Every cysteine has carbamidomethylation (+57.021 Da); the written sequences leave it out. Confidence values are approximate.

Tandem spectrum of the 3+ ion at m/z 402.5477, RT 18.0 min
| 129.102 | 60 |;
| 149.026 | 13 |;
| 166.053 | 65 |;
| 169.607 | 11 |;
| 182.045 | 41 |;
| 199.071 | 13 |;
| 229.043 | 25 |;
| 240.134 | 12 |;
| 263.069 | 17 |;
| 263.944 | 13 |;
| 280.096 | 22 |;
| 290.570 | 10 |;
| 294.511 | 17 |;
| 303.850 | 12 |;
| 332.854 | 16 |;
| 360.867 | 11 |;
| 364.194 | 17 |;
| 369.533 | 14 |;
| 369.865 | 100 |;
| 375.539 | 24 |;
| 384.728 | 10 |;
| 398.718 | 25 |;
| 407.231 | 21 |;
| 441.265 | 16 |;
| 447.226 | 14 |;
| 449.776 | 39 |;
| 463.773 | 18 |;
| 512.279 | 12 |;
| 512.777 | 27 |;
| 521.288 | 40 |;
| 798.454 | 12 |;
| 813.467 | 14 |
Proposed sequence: KEKGGKNAINM(ox)
Assignment confidence: good, 90%
Theoretical neutral mass: 1204.6234 Da | Precursor mass error: -1.8 ppm | Explained intensity: 27% | Bonds covered: 3 of 10 | From protein: Synaptotagmin-1 (SYT1, P21579) | Position in protein: 94-104 | Species: Homo sapiens | Neutral mass: 1204.621 Da | Order not shown by the fragments: K1-A8
Labelled peaks: 166.053 = y1, 240.134 = b2-H2O, 263.069 = y2-NH3, 280.096 = y2, 398.718 = b8-NH3++, 407.231 = b8++, 463.773 = b9++, 512.279 = b10-NH3++, 813.467 = b8

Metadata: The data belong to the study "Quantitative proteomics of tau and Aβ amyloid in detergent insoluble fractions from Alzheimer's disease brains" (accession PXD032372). The sample material stems from Homo sapiens. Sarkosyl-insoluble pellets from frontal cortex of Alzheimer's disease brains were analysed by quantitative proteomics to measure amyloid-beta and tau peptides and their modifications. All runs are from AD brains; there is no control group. Sample conditions: material: frontal cortex; clinical group: Alzheimer's disease. Cleavage enzyme: Lys-N. These are HCD spectra acquired on Orbitrap Eclipse.